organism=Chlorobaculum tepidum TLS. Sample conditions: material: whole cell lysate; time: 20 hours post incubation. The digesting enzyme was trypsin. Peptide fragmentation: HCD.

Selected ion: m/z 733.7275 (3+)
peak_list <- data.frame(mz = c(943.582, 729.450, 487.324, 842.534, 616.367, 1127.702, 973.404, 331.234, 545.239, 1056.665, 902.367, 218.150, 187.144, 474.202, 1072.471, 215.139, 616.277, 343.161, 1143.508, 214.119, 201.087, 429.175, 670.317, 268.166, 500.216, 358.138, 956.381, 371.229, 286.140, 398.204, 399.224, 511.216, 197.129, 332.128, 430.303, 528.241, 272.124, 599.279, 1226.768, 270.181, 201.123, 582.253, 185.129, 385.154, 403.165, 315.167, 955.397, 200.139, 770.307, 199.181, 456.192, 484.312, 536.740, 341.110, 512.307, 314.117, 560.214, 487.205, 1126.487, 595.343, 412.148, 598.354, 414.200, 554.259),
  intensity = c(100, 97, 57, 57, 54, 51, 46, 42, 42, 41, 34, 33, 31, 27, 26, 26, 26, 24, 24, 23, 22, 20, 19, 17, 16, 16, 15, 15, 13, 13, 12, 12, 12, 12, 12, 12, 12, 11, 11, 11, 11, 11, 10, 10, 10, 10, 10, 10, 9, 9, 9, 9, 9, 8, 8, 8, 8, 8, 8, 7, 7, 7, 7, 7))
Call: AAAEMAAGNDAVAITLLEGVLAK
ID confidence: high, 99%
Molecular formula: C95H163N25O32S
Mass error: -0.5 ppm
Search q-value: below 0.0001
Protein: Thioredoxin (CT1215, Q8KD40)
Residues: 117-139
Observed mass: 2198.161 Da
Fragment matches:
int AI: 185.129
int IT-CO: 187.144
int IT-H2O: 197.129
y2-H2O: 200.139
int AE: 201.087
y2-NH3: 201.123
b3: 214.119
int IT: 215.139
y2: 218.150
int GVL: 270.181
int AAE: 272.124
int DAV: 286.140
int AEM-H2O: 314.117
a4: 315.167
y3: 331.234
int AEM: 332.128
b4: 343.161
int AGND: 358.138
int LEGV: 399.224
int AAEM: 403.165
y4: 430.303
b5-H2O: 456.192
b5: 474.202
y5: 487.324
b6: 545.239
y6-H2O: 598.354
b7: 616.277
y6: 616.367
y7: 729.450
b9-NH3: 770.307
y8: 842.534
b10: 902.367
y9: 943.582
b11-H2O: 955.397
b11-NH3: 956.381
b11: 973.404
y10: 1056.665
b12: 1072.471
b13-NH3: 1126.487
y11: 1127.702
b13: 1143.508
y12: 1226.768